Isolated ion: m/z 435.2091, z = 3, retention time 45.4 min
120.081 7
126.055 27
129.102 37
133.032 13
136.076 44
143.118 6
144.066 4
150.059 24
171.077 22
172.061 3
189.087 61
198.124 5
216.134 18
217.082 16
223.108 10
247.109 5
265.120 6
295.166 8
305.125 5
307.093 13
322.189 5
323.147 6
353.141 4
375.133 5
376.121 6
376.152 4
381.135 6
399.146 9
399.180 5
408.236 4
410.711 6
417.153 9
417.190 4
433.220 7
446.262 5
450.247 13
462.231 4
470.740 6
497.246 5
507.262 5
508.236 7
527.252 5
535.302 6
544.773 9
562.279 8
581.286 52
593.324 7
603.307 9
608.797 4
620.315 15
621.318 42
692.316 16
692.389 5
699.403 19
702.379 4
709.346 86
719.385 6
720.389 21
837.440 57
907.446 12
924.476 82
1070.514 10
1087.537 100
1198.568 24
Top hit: SEYSKQMQRF (99%)
Modified residues: none
Chemical formula: C56H86N16O18S
Error: +2.1 ppm
Intensity explained: 59%
Bond coverage: 8 of 9
Measured neutral mass: 1302.605 Da
Order not shown by the fragments: R9-F10
Ions assigned: 120.081 = F immonium; 136.076 = Y immonium; 189.087 = a2+; 198.124 = internal SK-H2O; 216.134 = internal SK; 217.082 = b2+; 322.189 = y2+; 410.711 = y6-NH3++; 433.220 = y3-NH3+; 450.247 = y3+; 581.286 = y4+; 608.797 = y9++; 692.316 = y5-NH3+; 709.346 = y5+; 837.440 = y6+; 907.446 = y7-NH3+; 924.476 = y7+; 1070.514 = y8-NH3+; 1087.537 = y8+; 1198.568 = y9-H2O+

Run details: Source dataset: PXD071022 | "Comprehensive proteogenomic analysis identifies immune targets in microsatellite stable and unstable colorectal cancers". The sample was obtained from Homo sapiens. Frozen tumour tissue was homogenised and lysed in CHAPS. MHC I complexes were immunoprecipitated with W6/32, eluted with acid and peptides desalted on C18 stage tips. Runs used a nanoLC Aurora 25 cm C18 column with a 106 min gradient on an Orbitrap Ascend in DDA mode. Digestion: none; peptides measured without protease treatment. Instrument of acquisition: Orbitrap Ascend.